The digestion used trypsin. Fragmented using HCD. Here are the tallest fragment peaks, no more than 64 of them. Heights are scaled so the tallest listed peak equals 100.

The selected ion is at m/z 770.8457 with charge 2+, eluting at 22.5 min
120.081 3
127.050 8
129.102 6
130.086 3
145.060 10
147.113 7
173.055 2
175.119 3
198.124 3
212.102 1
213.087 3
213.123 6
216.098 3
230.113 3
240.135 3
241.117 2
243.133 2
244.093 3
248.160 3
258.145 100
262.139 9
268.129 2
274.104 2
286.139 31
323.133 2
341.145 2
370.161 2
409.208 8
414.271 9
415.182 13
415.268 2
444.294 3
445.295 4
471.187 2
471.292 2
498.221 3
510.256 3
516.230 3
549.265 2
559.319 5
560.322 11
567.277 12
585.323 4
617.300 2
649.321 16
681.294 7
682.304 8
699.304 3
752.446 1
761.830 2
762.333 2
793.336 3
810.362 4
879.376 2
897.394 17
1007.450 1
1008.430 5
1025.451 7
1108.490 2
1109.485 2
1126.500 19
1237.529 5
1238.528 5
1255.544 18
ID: [Carbamidomethyl]-DLETQSQDGTFDK
Probability correct: 0.65
Next best: D[Carbamidomethyl]LETQSQDGTFDK [0.20]
These differ only in where the modification sits.
Neutral mass: 1539.677 Da
What each peak is (first sequence): {"120.081": "F immonium", "129.102": "y1-H2O", "130.086": "y1-NH3", "145.060": "a1", "147.113": "y1", "173.055": "b1", "212.102": "internal-TQ-H2O", "216.098": "internal-QS", "230.113": "internal-TQ", "243.133": "internal-LE", "244.093": "internal-QD", "258.145": "a2", "262.139": "y2", "268.129": "b2-H2O", "274.104": "internal-DGT", "286.139": "b2", "409.208": "y3", "415.182": "b3", "498.221": "b4-H2O", "510.256": "y4", "516.230": "b4", "549.265": "y5-H2O", "567.277": "y5", "682.304": "y6", "761.830": "p-H2O²⁺", "762.333": "p-NH3²⁺", "793.336": "y7-NH3", "810.362": "y7", "879.376": "y8-H2O", "897.394": "y8", "1007.450": "y9-H2O", "1008.430": "y9-NH3", "1025.451": "y9", "1108.490": "y10-H2O", "1126.500": "y10", "1237.529": "y11-H2O", "1238.528": "y11-H2O+i", "1255.544": "y11"}